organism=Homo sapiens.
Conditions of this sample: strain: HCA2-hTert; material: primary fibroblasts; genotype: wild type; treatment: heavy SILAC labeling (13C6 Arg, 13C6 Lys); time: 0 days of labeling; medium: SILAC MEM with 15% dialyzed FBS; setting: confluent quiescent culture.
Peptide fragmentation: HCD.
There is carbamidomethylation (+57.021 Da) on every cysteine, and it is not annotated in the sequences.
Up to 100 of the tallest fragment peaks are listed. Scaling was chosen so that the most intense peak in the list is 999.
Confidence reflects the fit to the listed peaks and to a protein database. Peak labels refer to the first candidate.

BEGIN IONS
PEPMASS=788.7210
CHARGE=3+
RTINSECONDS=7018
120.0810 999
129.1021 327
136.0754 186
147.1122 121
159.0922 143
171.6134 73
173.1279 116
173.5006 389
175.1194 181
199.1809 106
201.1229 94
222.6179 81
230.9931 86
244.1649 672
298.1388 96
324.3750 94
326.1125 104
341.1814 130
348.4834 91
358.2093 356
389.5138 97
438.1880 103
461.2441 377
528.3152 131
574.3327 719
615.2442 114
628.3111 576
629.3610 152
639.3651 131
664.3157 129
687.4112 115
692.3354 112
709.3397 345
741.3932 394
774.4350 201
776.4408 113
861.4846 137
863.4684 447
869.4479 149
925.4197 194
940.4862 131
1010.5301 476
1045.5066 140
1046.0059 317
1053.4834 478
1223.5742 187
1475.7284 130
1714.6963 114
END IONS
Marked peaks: y(1) +K 147.1122, y(2) +P 244.1649, y(3) +N 358.2093, y(5) +GL 528.3152, y(6) +T 629.3610, y(7) +F 776.4408, y(8) +S 863.4684, y(9) +F 1010.5301, b(6) 709.3397, b(8) +TD 925.4197, b(9) +Q 1053.4834, b(11) +IG 1223.5742, y(1)-H2O 129.1021, y(3)-NH3 341.1814, int(WNH) 438.1880, immonium F 120.0810, immonium W 159.0922
Putative peptide: GTWNHITDQIGMFSFTGLNPK - 0.99
Modifications: none | Molecular formula: C107H158N28O31S | Mass error: +1.8 ppm | Matched intensity: 48% | From protein: Aspartate aminotransferase, cytoplasmic (GOT1, P17174) | Protein's organism: Homo sapiens | Order taken from the database: G1-I6, T7-D8, I10-G11, G17-L18